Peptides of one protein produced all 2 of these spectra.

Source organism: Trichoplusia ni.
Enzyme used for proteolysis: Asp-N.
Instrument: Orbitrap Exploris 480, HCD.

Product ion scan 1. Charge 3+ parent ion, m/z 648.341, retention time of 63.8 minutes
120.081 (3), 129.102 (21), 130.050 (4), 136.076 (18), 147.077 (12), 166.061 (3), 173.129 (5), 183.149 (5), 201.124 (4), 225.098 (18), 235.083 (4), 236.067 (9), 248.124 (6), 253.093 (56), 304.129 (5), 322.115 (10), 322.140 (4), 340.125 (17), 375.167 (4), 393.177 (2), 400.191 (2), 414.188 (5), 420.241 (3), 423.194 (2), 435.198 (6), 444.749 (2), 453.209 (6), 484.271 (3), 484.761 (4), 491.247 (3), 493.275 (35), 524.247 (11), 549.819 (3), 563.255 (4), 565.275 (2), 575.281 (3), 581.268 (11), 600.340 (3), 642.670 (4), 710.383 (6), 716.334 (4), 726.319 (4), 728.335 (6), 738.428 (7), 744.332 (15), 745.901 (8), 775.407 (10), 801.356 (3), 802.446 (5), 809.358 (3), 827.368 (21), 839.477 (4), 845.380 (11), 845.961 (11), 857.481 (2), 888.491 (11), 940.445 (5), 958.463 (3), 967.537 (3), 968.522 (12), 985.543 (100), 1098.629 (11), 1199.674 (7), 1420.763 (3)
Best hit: DHSLAGYTLPLQRKDTQ 0.99
Annotation: 130.050 = y1-NH3 | 136.076 = Y immonium | 147.077 = y1 | 173.129 = internal-SL-CO | 201.124 = internal-SL | 225.098 = a2 | 235.083 = b2-H2O | 248.124 = y2 | 253.093 = b2 | 304.129 = internal-GYT-H2O | 322.115 = b3-H2O | 322.140 = internal-GYT | 340.125 = b3 | 393.177 = internal-AGYT | 414.188 = b8-H2O(2+) | 423.194 = b8(2+) | 435.198 = b4-H2O | 444.749 = y7(2+) | 453.209 = b4 | 484.271 = y8-H2O(2+) | 484.761 = y8-NH3(2+) | 491.247 = y4 | 493.275 = y8(2+) | 524.247 = b5 | 549.819 = y9(2+) | 563.255 = b6-H2O | 581.268 = b6 | 600.340 = y10(2+) | 710.383 = y12(2+) | 716.334 = a7 | 726.319 = b7-H2O | 738.428 = internal-PLQRKD | 744.332 = b7 | 745.901 = y13(2+) | 775.407 = y6 | 802.446 = y14(2+) | 827.368 = b8-H2O | 845.380 = b8 | 845.961 = y15(2+) | 888.491 = y7 | 940.445 = b9-H2O | 958.463 = b9 | 967.537 = y8-H2O | 968.522 = y8-NH3 | 985.543 = y8 | 1098.629 = y9 | 1199.674 = y10

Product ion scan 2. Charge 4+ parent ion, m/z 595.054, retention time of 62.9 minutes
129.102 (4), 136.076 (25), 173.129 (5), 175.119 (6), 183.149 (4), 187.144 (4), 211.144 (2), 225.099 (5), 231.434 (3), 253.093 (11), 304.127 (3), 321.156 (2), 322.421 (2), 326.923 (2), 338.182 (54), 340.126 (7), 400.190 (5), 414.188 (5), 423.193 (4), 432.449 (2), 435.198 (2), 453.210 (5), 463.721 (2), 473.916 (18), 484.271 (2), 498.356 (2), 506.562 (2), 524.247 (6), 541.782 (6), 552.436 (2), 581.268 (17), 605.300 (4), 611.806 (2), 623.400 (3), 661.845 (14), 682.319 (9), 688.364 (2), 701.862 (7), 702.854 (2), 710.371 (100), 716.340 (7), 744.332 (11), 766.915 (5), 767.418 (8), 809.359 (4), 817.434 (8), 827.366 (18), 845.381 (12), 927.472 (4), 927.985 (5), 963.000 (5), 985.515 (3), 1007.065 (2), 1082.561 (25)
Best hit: DHSLAGYTLPLQRKDTQDYR 0.99
Annotation: 136.076 = Y immonium | 175.119 = y1 | 183.149 = internal-LP-CO | 211.144 = internal-LP | 225.099 = a2 | 253.093 = b2 | 321.156 = y2-NH3 | 338.182 = y2 | 340.126 = b3 | 414.188 = b8-H2O(2+) | 423.193 = b8(2+) | 435.198 = b4-H2O | 453.210 = b4 | 473.916 = y11(3+) | 524.247 = b5 | 581.268 = b6 | 605.300 = y9(2+) | 623.400 = internal-PLQRK | 661.845 = y10(2+) | 682.319 = y5 | 701.862 = y11-NH3(2+) | 710.371 = y11(2+) | 716.340 = a7 | 744.332 = b7 | 766.915 = y12(2+) | 767.418 = y12(2+) iso1 | 817.434 = y13(2+) | 827.366 = b8-H2O | 845.381 = b8 | 927.472 = y15(2+) | 963.000 = b17(2+)

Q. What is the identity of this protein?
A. Ataxin-2-like protein (LOC113495904, A0A7E5VQT9).

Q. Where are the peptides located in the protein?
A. DHSLAGYTLPLQRKDTQ (197-213), DHSLAGYTLPLQRKDTQDYR (197-216).

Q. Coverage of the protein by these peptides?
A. The coverage comes to 20 of 905 residues, or 2%.